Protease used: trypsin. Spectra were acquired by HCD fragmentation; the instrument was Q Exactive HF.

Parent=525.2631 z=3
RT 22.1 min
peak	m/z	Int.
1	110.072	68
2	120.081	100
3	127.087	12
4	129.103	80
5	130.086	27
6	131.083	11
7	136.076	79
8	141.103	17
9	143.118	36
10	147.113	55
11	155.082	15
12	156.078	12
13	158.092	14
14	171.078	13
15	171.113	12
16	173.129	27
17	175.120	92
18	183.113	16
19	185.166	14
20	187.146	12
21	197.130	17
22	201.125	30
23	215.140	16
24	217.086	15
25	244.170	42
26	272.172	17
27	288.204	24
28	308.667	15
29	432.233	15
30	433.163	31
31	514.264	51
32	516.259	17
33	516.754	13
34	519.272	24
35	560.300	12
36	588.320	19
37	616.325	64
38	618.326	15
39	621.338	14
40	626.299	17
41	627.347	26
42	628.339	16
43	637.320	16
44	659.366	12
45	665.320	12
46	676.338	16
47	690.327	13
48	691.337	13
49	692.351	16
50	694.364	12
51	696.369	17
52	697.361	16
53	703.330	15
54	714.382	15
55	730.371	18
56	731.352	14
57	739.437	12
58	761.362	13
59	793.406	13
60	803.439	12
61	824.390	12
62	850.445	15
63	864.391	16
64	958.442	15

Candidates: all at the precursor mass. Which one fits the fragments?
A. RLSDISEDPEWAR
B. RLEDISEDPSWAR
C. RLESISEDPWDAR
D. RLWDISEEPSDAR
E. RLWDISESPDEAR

B; RLEDISEDPSWAR.

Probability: 99%
Labelled peaks: 127.087 (b2-NH3++), 158.092 (y1-NH3), 175.120 (y1), 308.667 (y5++), 432.233 (y3), 514.264 (b4), 519.272 (y4), 616.325 (y5), 627.347 (b5), 691.337 (b12-H2O++), 696.369 (b6-H2O), 697.361 (b6-NH3), 714.382 (b6), 731.352 (y6), 958.442 (b8)